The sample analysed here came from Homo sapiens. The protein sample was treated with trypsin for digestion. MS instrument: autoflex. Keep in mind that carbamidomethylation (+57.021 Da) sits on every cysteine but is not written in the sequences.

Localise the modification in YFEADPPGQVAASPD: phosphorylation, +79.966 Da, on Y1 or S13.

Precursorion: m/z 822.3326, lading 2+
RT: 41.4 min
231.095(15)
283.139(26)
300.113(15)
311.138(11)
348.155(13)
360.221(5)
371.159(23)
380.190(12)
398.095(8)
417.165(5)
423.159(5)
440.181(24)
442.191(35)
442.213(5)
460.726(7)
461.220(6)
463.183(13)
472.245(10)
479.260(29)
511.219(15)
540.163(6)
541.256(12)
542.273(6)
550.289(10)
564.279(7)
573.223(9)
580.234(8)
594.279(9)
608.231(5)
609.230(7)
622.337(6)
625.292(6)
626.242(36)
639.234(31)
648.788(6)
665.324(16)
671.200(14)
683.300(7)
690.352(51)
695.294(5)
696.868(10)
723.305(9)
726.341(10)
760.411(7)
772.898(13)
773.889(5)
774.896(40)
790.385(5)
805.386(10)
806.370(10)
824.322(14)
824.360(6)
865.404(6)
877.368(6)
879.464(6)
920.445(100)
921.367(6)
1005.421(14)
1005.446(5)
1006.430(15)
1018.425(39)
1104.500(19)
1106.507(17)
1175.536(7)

Looking at b5 at 626.242, y6 at 639.234 and y10 at 1018.425, the match is with S13, not with Y1. The modification sits at S13, so the peptide is YFEADPPGQVAAS[Phospho]PD.

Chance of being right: 0.99
Explained peaks: 920.445 is y10-H3PO4, 1018.425 is y10, 626.242 is b5, 442.191 is y5-H3PO4, 639.234 is y6, 479.260 is PPGQV internal, 283.139 is a2, 440.181 is b3, 371.159 is y4-H3PO4, 1104.500 is b10, 1106.507 is y12-H3PO4, 231.095 is y2, 1006.430 is b9 iso1, 511.219 is b4, 300.113 is y3-H3PO4, 1005.421 is b9, 824.322 is y8, 348.155 is FEA internal, 463.183 is FEAD internal, 541.256 is y6-H3PO4, 380.190 is PPGQ internal, 311.138 is b2, 726.341 is y8-H3PO4, 723.305 is b6, 398.095 is y3, 1175.536 is b11, 540.163 is y5, 921.367 is y9, 877.368 is b8, 608.231 is b5-H2O